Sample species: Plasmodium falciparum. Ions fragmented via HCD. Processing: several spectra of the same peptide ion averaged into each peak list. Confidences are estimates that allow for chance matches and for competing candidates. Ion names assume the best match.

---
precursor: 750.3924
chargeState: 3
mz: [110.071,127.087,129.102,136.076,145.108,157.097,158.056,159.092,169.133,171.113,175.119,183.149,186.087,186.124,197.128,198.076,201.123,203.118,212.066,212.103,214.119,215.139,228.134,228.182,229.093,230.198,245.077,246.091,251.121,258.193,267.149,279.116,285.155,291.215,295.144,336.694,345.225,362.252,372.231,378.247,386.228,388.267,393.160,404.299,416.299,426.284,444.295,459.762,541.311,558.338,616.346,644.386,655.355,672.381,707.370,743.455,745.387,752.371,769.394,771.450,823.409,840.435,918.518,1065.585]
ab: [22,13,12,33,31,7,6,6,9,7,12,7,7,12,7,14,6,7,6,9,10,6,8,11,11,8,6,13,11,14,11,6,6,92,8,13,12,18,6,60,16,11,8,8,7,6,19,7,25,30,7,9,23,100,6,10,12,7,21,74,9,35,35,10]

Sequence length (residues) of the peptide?
The peptide has 17 residues.

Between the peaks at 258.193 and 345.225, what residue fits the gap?
The gap equals 87.032 and corresponds to serine (S), which has a residue mass of 87.032.

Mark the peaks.
291.22 y1 +K[+144.1021] | 378.25 y2 +S | 541.31 y3 +Y | 655.36 y4 +N | 769.39 y5 +N | 840.44 y6 +A | 258.19 b1 +[+144.1021]-I | 345.23 b2 +S | 444.30 b3 +V | 558.34 b4 +N | 672.38 b5 +N | 771.45 b6 +V | 918.52 b7 +F | 1065.59 b8 +F | 752.37 y5-17 | 823.41 y6-17 | 426.28 b3-18 | 230.20 a1 | 416.30 a3 | 644.39 a5 | 743.46 a6 | 171.11 int. VA | 186.09 int. AN | 186.12 int. VN-28 | 214.12 int. VN | 229.09 int. NN | 246.09 int. MN | 251.12 int. FM-28 | 267.15 int. FF-28 | 279.12 int. FM | 285.16 int. NVA | 295.14 int. FF | 393.16 int. FMN | 136.08 imm(Y) | 145.11 cleaved tag

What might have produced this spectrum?
[+144.1021]-ISVNNVFFMNVANNYSK[+144.1021] (prob. 99%)

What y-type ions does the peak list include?
y1, y2, y3, y4, y5 and y6.

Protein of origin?
Cytoadherence-linked asexual protein 3.1 (CLAG3.1, O77310), residues 924 to 940.